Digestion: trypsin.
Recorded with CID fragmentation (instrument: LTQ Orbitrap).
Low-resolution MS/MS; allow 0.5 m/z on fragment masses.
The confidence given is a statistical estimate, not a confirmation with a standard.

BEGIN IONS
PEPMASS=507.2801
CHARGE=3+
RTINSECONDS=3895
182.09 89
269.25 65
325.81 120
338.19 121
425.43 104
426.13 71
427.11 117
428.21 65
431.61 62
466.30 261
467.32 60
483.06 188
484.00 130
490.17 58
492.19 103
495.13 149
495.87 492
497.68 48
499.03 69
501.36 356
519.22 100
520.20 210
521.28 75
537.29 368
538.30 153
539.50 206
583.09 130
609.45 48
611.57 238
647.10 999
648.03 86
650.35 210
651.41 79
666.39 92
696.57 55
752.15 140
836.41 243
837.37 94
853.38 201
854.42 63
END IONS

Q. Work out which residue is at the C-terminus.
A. Arginine, symbol R.

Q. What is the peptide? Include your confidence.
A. QVAGSIKGELAQYR
Match confidence: 0.99
Lower-ranked matches: none in contention

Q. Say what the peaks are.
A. 269.25: y4(2+); 325.81: y5(2+); 338.19: y2; 431.61: y12(3+); 466.30: y3; 467.32: y3 isotope; 483.06: y8(2+); 492.19: b10(2+); 501.36: precursor-H2O(3+); 520.20: y4-NH3; 521.28: y4-NH3 isotope; 537.29: y4; 539.50: y9(2+); 583.09: y10(2+) or b12-H2O(2+); 611.57: y11(2+); 647.10: y12(2+); 650.35: y5; 651.41: y5 isotope; 666.39: b7-H2O; 696.57: y13(2+); 836.41: y7; 837.37: y7 isotope

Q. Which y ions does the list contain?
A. y2, y3, y4, y5, y7, y8, y9, y11, y12 and y13.

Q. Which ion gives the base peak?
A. Ion: y12(2+). m/z: 647.10. Corresponds to the last 12 residues (AGSIKGELAQYR), charge 2+.